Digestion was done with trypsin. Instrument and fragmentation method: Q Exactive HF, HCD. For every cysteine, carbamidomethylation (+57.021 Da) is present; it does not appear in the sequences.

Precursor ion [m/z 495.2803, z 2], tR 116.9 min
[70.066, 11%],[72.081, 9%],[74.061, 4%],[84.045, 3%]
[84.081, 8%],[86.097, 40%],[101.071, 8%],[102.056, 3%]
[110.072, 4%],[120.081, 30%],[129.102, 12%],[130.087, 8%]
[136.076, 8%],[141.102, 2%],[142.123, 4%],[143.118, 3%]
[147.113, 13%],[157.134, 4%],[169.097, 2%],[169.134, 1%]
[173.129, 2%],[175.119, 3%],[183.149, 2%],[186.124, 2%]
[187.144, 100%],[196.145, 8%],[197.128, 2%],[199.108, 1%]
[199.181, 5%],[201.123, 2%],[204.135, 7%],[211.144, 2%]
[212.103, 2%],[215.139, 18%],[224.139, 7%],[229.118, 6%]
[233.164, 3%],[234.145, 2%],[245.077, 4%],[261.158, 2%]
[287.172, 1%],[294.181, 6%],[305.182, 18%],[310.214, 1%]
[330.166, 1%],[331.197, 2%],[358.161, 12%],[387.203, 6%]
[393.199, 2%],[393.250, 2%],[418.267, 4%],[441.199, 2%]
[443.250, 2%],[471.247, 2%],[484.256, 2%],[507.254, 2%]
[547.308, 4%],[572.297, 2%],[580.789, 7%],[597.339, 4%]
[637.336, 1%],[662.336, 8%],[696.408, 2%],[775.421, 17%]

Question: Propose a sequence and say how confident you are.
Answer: TILDEITGK
Certainty: 99%
Not ruled out: nothing close

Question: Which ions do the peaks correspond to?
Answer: 187.14 -> a2+, 86.10 -> immonium L/I, 305.18 -> y3+, 215.14 -> b2+, 775.42 -> y7+, 147.11 -> y1+, 129.10 -> y1-H2O+, 358.16 -> internal LDE, 662.34 -> y6+, 130.09 -> y1-NH3+, 84.08 -> immonium K-NH3, 204.14 -> y2+, 229.12 -> internal LD, 547.31 -> y5+, 418.27 -> y4+, 74.06 -> a1+, 245.08 -> internal DE, 84.05 -> immonium E-H2O, 102.06 -> immonium E, 197.13 -> b2-H2O+, 201.12 -> y4-NH3++, 572.30 -> b5+, 443.25 -> b4+, 471.25 -> internal ILDE, 186.12 -> y2-H2O+, 287.17 -> y3-H2O+, 310.21 -> b3-H2O+

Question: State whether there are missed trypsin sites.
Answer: Missed cleavages: none.